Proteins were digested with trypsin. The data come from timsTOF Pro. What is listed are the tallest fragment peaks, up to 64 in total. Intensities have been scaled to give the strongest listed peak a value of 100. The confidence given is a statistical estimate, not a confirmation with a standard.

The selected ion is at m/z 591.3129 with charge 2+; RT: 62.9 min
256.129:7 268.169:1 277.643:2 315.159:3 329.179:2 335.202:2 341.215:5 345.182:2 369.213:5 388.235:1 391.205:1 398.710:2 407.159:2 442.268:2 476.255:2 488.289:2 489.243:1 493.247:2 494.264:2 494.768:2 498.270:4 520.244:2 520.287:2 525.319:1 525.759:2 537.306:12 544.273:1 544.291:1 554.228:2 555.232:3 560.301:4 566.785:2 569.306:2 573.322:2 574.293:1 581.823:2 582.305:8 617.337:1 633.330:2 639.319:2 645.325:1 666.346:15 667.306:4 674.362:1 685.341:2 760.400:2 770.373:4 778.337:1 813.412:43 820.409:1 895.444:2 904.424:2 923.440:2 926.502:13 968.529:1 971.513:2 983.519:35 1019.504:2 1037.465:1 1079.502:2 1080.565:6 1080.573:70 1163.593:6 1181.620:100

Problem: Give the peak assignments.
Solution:
256.13	b3
369.21	b4
407.16	int EGYG
498.27	b5-H2O
537.31	y5
544.27	int PGLFE
582.31	prec-H2O++
645.33	b6
666.35	y6
813.41	y7
904.42	b9-H2O
926.50	y8
983.52	y9
1080.57	y10
1181.62	prec

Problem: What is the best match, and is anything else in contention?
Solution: TPGLFEGYGIK
Est. probability: 99%
Other possibilities: none close

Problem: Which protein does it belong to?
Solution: Iron complex outermembrane recepter protein (SAMN05444388_113106, A0A1M5UDH3), residues 483 to 493 (shared; other genes: 1).

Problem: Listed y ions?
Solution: y5, y6, y7, y8, y9 and y10.

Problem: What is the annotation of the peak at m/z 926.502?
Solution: m/z 926.502 is identified as y8, representing the last 8 residues (LFEGYGIK), charge 1+.

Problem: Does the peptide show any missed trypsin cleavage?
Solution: No missed sites.